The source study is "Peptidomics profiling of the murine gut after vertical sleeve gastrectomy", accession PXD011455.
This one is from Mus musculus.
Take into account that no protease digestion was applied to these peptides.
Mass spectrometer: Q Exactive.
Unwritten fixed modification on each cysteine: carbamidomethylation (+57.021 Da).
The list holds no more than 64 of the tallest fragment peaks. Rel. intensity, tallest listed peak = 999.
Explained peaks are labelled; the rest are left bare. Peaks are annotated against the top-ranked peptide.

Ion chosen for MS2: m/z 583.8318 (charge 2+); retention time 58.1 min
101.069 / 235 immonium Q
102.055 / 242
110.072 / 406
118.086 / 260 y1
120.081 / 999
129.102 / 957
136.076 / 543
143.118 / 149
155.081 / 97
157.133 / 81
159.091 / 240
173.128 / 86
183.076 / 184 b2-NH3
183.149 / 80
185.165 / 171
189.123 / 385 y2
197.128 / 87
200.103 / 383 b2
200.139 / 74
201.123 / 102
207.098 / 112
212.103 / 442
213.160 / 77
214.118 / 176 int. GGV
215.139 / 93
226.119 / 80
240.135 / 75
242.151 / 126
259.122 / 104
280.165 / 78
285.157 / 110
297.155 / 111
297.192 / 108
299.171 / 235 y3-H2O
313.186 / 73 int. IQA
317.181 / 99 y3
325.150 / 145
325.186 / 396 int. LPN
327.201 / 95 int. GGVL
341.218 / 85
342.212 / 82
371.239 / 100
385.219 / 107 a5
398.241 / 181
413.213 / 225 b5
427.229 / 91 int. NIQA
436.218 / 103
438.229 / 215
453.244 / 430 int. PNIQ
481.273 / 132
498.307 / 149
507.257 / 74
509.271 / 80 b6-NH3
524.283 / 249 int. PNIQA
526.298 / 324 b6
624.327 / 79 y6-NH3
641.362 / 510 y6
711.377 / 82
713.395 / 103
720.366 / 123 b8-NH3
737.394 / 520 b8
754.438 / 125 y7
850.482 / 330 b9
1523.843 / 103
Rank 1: AQGGVLPNIQAV 0.99
Formula: C51H87N15O16; Theoretical neutral mass: 1165.6455 Da; Order not shown by the fragments: A1-Q2, G3-V5, P7-N8